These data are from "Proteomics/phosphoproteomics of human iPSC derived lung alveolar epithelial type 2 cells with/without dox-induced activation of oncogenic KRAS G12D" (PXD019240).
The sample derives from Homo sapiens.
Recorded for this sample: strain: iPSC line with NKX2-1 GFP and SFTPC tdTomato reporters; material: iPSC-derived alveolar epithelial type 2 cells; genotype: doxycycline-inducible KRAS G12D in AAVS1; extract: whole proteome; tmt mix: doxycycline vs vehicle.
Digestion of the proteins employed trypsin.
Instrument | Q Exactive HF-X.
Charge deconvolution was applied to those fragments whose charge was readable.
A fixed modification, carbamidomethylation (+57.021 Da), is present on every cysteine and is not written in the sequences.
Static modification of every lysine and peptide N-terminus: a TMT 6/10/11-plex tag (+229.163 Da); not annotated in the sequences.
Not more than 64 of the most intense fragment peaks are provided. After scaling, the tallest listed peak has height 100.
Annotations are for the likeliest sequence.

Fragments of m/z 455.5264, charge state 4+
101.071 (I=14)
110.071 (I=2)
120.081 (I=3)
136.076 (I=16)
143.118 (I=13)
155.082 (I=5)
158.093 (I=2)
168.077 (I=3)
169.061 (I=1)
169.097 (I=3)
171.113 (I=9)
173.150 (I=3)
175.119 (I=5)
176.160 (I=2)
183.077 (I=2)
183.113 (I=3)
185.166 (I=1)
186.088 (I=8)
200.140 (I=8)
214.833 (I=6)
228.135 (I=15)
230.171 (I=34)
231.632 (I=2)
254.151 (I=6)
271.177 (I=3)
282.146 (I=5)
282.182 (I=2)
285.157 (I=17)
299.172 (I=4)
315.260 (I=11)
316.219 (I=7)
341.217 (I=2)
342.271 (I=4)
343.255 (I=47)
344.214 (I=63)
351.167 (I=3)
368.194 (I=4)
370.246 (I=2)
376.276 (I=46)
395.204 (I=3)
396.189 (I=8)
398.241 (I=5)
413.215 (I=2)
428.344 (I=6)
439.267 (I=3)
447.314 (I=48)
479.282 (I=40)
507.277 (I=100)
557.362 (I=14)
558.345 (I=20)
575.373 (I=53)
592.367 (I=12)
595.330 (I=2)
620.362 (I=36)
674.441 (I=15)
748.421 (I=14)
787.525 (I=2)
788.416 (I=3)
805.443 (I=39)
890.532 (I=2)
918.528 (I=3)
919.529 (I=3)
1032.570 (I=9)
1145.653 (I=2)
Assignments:
101.071 Imm-Q
136.076 Imm-Y
143.118 internal-GI-28
158.093 internal-QG-28
171.113 internal-GI
186.088 internal-QG
200.140 internal-IN-28
228.135 internal-IN
230.171 tag ion
285.157 internal-GIN
299.172 internal-IQG
316.219 a1
341.217 internal-INL
344.214 b1
376.276 y1
398.241 internal-GINL
413.215 internal-QGIN
447.314 y2
479.282 a2
507.277 b2
557.362 y3-18
558.345 y3-17
575.373 y3
592.367 a3
620.362 b3
674.441 y4
748.421 b4
787.525 y5
788.416 b5-17
805.443 b5
890.532 a6
918.528 b6
1032.570 b7
1145.653 b8
Peptide call: NYIQGINLVQAK
Probability correct: 99%
Next best: none
Mods: only the fixed ones
Precursor error: -0.2 ppm
Intensity explained: 81%
Bonds covered: 11 of 11
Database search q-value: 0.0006
Taxon: Homo sapiens
Precursor neutral mass: 1818.076 Da
Order not shown by the fragments: none